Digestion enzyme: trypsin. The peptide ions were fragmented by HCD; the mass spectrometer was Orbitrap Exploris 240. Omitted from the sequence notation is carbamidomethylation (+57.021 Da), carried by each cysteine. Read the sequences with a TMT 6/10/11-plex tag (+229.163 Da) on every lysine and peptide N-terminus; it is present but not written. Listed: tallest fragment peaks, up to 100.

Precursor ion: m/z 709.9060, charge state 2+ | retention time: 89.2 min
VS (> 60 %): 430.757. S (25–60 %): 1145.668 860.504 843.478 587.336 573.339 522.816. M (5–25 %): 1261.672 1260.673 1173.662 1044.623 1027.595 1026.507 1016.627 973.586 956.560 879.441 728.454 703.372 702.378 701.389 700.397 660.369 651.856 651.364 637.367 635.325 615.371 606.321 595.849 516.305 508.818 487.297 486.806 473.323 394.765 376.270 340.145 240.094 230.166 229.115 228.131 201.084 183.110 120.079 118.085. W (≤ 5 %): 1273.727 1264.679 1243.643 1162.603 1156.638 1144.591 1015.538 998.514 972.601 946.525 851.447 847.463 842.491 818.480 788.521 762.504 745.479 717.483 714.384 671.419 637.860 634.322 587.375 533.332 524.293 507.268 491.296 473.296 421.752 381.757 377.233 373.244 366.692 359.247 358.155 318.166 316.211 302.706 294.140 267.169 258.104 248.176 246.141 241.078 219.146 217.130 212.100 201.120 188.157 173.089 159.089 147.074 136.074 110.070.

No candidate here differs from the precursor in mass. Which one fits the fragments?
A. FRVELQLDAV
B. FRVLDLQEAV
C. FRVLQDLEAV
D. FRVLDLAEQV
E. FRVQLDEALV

Answer: D

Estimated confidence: 99%
What each peak is:
- 430.757: b5++
- 860.504: b5
- 843.478: b5-NH3
- 587.336: b8++
- 1145.668: a8
- 522.816: b7++
- 229.115: y2-NH3
- 1173.662: b8
- 228.131: y2-H2O
- 487.297: b6++
- 230.166: whole tag
- 1016.627: a7
- 120.079: immonium F
- 973.586: b6
- 1044.623: b7
- 956.560: b6-NH3
- 615.371: b3-NH3
- 651.364: b9++
- 240.094: int(EQ-H2O)
- 1027.595: b7-NH3
- 118.085: y1
- 701.389: p-NH3++
- 728.454: b4-NH3
- 201.084: int(AE)
- 516.305: b2-NH3
- 258.104: int(EQ)
- 1156.638: b8-NH3
- 533.332: b2
- 745.479: b4
- 246.141: y2
- 173.089: int(AE-CO)
- 377.233: b1
- 717.483: a4
- 421.752: b5-H2O++
- 842.491: b5-H2O
- 358.155: y3-NH3